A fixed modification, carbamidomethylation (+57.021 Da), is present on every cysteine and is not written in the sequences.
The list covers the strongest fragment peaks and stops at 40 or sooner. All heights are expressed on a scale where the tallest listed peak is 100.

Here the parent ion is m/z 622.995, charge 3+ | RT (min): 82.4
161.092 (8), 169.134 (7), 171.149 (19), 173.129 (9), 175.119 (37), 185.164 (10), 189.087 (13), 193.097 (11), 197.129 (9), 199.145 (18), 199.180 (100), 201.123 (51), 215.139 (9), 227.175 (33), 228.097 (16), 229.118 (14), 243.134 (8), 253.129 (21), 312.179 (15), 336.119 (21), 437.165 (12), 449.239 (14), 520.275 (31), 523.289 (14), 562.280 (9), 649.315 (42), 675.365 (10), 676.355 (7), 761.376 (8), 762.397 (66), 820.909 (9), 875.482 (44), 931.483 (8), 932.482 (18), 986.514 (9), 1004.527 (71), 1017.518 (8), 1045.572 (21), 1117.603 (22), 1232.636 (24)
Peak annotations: a2 199.180, y8 1004.527, y6 762.397, internal LS 201.123, y7 875.482, y5 649.315, y1 175.119, b2 227.175, y4 520.275, y10 1232.636, y9 1117.603, internal GYD 336.119, y2 312.179, internal DI 229.118, y3 449.239, internal ST 189.087, internal TGYD 437.165, y14++ 820.909, internal LS-CO 173.129, y8-H2O 986.514, internal IE-CO 215.139, internal IE 243.134, internal ST-CO 161.092
Best hit: LLSTGYDIEIIEAHHR (very high)
Molecular formula: C83H131N23O26
Calculated monoisotopic mass: 1865.9636 Da
Explained intensity: 76%
Backbone bonds with an ion: 11 of 15
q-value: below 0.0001
Organism: Cupriavidus metallidurans
Precursor neutral mass: 1865.963 Da
Stretches of unproven order: S3-Y6

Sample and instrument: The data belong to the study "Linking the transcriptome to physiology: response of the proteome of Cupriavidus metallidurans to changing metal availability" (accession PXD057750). This sample is of Cupriavidus metallidurans CH34 origin. The sample: medium: Tris-buffered mineral salt medium with sodium gluconate. The enzyme used for digestion was trypsin. Instrument: Orbitrap Exploris 480 (fragmentation by HCD).